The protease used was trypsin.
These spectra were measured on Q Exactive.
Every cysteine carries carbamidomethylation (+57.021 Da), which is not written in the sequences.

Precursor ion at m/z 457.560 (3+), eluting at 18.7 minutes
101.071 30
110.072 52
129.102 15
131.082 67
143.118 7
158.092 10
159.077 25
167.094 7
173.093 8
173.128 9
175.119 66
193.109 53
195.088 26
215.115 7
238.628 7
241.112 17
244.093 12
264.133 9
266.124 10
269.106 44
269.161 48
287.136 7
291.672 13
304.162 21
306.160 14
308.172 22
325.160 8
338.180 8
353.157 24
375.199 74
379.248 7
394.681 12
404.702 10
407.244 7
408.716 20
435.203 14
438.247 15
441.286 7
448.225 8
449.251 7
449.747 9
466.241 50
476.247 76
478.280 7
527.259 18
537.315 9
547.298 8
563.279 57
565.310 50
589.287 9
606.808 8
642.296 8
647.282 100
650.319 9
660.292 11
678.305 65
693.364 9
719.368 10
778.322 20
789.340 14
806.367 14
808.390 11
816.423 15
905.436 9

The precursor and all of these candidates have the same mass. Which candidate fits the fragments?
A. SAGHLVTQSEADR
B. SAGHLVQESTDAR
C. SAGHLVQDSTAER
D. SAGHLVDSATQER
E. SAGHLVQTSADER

Final answer: C, SAGHLVQDSTAER.

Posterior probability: 99%
Ion assignments:
175.119: y1
304.162: y2
375.199: y3
476.247: y4
238.628: y4^2
563.279: y5
678.305: y6
806.367: y7
905.436: y8
606.808: y11^2
159.077: b2
353.157: b4
466.241: b5
565.310: b6
693.364: b7
808.390: b8
404.702: b8^2
158.092: y1-17
287.136: y2-17
660.292: y6-18
789.340: y7-17
394.681: y7-18^2
547.298: b6-18
338.180: b7-18^2
131.082: a2
325.160: a4
438.247: a5
537.315: a6
167.094: internal GH-28
173.093: internal TA
195.088: internal GH
244.093: internal QD
266.124: internal AGH
308.172: internal GHL
407.244: internal GHLV
478.280: internal HLVQ
101.071: imm. Q
110.072: imm. H